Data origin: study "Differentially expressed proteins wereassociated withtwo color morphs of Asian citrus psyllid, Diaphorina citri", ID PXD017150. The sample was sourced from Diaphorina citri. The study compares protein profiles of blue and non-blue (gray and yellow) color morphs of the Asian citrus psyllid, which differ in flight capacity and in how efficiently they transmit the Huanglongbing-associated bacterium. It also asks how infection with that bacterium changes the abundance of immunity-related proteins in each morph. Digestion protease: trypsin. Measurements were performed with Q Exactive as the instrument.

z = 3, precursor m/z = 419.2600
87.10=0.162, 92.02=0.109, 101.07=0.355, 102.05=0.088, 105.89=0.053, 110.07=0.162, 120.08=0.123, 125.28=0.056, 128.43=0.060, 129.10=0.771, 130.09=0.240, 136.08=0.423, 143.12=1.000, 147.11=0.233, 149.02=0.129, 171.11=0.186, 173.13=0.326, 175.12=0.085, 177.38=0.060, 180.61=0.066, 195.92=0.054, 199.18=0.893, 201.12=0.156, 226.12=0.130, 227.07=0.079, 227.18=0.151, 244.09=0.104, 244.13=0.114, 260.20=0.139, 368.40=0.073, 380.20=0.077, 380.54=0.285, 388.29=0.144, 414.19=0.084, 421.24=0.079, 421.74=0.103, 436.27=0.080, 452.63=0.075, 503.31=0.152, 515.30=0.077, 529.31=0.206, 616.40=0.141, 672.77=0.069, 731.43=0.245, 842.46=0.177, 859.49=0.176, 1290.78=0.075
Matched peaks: {"147.11": "y1", "260.20": "y2", "388.29": "y3", "503.31": "y4", "616.40": "y5", "731.43": "y6", "859.49": "y7", "515.30": "y9++", "227.18": "b2", "129.10": "y1-H2O", "130.09": "y1-NH3", "842.46": "y7-NH3", "421.24": "y7-H2O++", "421.74": "y7-NH3++", "199.18": "a2", "101.07": "immonium Q"}
Top candidate: LIGLQDIDKLK [0.99]
PTMs: none
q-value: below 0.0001
Protein: Thioredoxin, mitochondrial-like (LOC103506223, A0A1S3CX50)
Protein's organism: Diaphorina citri